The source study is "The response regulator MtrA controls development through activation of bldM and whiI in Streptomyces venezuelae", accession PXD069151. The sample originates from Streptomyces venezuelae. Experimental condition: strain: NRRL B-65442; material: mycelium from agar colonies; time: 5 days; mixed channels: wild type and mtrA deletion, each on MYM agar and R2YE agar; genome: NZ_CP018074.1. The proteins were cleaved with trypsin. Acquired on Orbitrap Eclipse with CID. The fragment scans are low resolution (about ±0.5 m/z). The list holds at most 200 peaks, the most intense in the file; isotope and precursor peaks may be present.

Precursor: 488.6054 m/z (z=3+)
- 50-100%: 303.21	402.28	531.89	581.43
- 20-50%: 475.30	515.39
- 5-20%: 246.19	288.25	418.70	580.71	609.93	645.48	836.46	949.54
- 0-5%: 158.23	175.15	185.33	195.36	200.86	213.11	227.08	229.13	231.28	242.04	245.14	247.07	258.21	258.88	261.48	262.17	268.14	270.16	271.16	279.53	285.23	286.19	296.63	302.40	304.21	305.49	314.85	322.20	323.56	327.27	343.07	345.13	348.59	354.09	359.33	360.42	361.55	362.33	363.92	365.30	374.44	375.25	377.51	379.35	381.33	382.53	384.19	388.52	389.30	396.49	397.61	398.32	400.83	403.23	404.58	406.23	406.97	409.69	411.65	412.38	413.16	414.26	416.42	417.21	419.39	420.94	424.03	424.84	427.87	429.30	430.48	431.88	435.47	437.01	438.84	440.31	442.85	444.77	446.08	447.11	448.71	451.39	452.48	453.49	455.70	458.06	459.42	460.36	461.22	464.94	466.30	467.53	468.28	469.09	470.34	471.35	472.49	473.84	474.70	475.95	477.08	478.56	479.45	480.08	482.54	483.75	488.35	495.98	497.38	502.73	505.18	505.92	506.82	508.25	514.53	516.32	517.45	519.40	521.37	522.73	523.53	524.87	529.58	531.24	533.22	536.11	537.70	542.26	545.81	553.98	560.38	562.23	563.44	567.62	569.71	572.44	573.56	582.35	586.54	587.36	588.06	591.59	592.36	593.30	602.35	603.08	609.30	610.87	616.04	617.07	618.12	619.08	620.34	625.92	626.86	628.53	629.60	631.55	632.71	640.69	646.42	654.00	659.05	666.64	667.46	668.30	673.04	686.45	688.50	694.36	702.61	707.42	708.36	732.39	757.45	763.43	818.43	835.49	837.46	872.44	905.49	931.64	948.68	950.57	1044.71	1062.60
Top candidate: [+304.2071]-TDADELLVGAR
Certainty: almost certain, 99%
Next best: n/a
Mods: a TMTpro tag on the N-terminus; Calculated monoisotopic mass: 1462.7952 Da; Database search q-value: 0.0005; Measured neutral mass: 1462.794 Da
Ion assignments: 175.15 -> y1+; 246.19 -> y2+; 303.21 -> y3+; 314.85 -> y6++; 402.28 -> y4+; 403.23 -> y4+ M+1; 418.70 -> b5++; 475.30 -> b6++; 515.39 -> y5+; 516.32 -> y5+ M+1; 522.73 -> b7-H2O++; 531.89 -> b7++; 581.43 -> b8++; 609.93 -> b9++; 628.53 -> y6+; 629.60 -> y6+ M+1; 645.48 -> b10++; 836.46 -> b5+; 837.46 -> b5+ M+1; 949.54 -> b6+; 950.57 -> b6+ M+1